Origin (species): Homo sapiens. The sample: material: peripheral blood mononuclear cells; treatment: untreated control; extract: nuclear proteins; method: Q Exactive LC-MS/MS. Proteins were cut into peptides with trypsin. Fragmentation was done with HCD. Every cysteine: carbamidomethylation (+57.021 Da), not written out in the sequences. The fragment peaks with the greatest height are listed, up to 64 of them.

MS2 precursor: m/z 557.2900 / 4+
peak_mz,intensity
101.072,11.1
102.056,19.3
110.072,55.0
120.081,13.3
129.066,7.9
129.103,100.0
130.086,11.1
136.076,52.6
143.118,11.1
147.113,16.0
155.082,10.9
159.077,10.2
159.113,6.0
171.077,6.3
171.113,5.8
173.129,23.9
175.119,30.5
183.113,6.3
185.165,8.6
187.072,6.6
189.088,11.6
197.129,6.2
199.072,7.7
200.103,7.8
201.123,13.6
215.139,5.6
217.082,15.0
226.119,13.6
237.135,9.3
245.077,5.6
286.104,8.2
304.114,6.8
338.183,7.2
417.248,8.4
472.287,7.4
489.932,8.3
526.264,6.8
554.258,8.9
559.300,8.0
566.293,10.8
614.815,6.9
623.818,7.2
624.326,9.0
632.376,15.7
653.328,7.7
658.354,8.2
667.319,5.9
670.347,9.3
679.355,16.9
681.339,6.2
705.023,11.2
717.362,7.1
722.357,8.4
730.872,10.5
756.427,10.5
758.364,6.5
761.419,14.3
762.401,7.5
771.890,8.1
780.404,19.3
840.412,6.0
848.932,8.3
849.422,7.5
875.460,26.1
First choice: LSESLHVVDENKNESKLER - confident
Calculated monoisotopic mass: 2225.1288 Da; Mass error: +0.9 ppm; Bond coverage: 13 of 18; Protein: Biorientation of chromosomes in cell division protein 1-like 1 (BOD1L1, Q8NFC6); Position in protein: 634-652; Observed mass: 2225.131 Da; Stretches of unproven order: E3-L5, N11-K12, S15-K16, L17-E18
Fragment ions:
mz,ion
102.06,imm(E)
110.07,imm(H)
173.13,a2
175.12,y1
183.11,b2-H2O
201.12,b2
286.10,SES-H2O internal
304.11,SES internal
338.18,SLH internal
417.25,y3
559.30,y9^2
566.29,y14^3
614.82,y10-H2O^2
623.82,y10^2
632.38,y5
681.34,y11^2
705.02,y18^3
722.36,y12-NH3^2
730.87,y12^2
761.42,y6
771.89,y13-NH3^2
780.40,y13^2
840.41,y14-NH3^2
848.93,y14^2
875.46,y7